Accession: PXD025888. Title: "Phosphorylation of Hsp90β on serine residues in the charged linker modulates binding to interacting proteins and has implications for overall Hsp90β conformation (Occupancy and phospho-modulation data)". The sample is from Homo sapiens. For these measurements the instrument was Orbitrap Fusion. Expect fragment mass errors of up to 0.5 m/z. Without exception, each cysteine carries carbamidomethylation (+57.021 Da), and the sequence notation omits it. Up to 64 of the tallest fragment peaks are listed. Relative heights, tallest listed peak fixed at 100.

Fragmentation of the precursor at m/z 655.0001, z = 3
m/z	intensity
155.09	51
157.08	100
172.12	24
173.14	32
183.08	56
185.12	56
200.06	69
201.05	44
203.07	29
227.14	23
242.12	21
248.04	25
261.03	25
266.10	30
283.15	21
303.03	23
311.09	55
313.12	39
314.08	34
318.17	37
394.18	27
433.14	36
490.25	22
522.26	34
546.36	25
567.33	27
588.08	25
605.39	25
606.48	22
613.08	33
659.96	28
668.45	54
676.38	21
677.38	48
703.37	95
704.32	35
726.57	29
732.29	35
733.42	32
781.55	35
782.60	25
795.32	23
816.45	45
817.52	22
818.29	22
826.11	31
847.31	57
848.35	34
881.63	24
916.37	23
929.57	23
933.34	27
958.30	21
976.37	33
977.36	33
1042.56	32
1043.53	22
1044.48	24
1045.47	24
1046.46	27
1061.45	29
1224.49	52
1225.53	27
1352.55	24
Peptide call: ALQAQVQYQQQHEQQK[+8.0142] - 0.99
PTMs: a heavy SILAC label on K16
Theoretical neutral mass: 1961.9799 Da
Error: -0.7 ppm
Matched intensity: 35%
Cleavages seen: 10 of 15
Protein match: Spindle assembly abnormal protein 6 homolog (SASS6, Q6UVJ0)
Position in protein: 221-236
Taxon: Homo sapiens
Neutral mass: 1961.978 Da
Order not shown by the fragments: A1-L2, A4-Q5, H12-Q14
Peaks accounted for:
| m/z | ion |
|---|---|
| 155.09 | y1+ |
| 283.15 | y2+ |
| 677.38 | y5+ |
| 933.34 | y7+ |
| 1061.45 | y8+ |
| 1224.49 | y9+ |
| 613.08 | y9++ |
| 1352.55 | y10+ |
| 726.57 | y11++ |
| 826.11 | y13++ |
| 185.12 | b2+ |
| 313.12 | b3+ |
| 266.10 | y2-NH3+ |
| 394.18 | y3-NH3+ |
| 916.37 | y7-NH3+ |
| 1044.48 | y8-NH3+ |
| 703.37 | b12-H2O++ |
| 157.08 | a2+ |
| 1225.53 | y9+ 13C |